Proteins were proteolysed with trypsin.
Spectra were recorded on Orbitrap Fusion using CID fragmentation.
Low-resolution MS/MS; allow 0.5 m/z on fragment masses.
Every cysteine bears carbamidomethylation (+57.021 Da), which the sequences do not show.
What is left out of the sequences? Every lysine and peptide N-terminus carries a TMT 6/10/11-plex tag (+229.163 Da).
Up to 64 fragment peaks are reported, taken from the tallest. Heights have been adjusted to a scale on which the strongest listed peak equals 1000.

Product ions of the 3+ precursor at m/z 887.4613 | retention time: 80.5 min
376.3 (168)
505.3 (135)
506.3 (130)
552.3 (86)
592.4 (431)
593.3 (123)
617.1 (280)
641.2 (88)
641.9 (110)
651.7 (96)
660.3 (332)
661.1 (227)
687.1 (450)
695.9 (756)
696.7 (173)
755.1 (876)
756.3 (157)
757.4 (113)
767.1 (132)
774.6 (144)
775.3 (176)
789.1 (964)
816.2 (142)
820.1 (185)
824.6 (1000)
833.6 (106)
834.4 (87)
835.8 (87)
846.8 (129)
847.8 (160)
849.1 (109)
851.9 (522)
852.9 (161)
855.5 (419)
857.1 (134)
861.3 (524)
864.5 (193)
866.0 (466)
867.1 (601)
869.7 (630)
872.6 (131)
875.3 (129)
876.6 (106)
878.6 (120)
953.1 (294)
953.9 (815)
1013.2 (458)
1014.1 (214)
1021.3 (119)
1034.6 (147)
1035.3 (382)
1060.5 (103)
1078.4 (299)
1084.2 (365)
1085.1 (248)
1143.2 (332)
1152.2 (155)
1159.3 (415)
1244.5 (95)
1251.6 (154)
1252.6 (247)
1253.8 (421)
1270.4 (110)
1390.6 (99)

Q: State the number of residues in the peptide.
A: It has 17 residues.

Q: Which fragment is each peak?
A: y1 376.3 | y2 505.3 | y3 592.4 | y4 755.1 | y6 1013.2 | y7 1084.2 | y8 1270.4 | b6++ 552.3 | b8++ 660.3 | b9 1390.6 | b9++ 695.9 | b10++ 789.1 | b11++ 824.6 | b13++ 953.9 | b14++ 1035.3 | b15++ 1078.4 | b16++ 1143.2 | y3 isotope 593.3 | y4 isotope 756.3 | y6 isotope 1014.1 | y7 isotope 1085.1

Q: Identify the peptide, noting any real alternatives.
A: DKATQTESAWAEEYSEK - 0.99

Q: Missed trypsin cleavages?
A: Total missed: 1 (after K2).

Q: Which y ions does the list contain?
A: y1, y2, y3, y4, y6, y7 and y8.

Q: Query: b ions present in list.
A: b6, b8, b9, b10, b11, b13, b14, b15 and b16.